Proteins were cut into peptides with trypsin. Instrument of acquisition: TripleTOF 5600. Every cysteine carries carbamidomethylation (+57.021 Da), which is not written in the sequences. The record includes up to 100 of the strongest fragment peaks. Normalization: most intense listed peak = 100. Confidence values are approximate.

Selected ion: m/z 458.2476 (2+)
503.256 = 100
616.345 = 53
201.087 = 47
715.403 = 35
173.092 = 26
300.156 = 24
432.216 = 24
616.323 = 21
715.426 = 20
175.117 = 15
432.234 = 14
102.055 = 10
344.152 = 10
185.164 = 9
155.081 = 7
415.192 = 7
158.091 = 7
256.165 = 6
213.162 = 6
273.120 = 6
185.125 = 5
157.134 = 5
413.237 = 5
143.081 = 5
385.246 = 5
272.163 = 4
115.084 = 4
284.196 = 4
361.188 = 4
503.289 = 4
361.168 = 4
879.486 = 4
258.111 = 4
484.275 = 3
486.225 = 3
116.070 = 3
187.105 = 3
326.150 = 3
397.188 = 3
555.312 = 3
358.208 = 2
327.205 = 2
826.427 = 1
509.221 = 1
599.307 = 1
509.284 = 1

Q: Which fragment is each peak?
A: imm E 102.06; int(AA) 143.08; y1-NH3 158.09; a2 173.09; y1 175.12; b2 201.09; int(IAA) 256.17; a3 272.16; y2-NH3 273.12; int(VIA) 284.20; b3 300.16; y3-NH3 344.15; y7^2+ 358.21; y3 361.19; a4 385.25; b4 413.24; y4-NH3 415.19; y4 432.22; b5 484.28; y5-NH3 486.23; y5 503.26; b6 555.31; y6-NH3 599.31; y6 616.35; y7 715.40; y8-H2O 826.43

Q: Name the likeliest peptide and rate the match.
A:
1. AEVIAAADR: 0.99

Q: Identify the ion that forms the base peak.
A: The m/z 503.256 peak is y5, meaning the last 5 residues (AAADR), charge 1+.

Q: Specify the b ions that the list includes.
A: b2, b3, b4, b5 and b6.

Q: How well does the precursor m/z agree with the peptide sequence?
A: The calculated m/z equals 458.2483; accordingly, the error equals -1.6 ppm.

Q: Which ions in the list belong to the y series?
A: y1, y3, y4, y5, y6 and y7.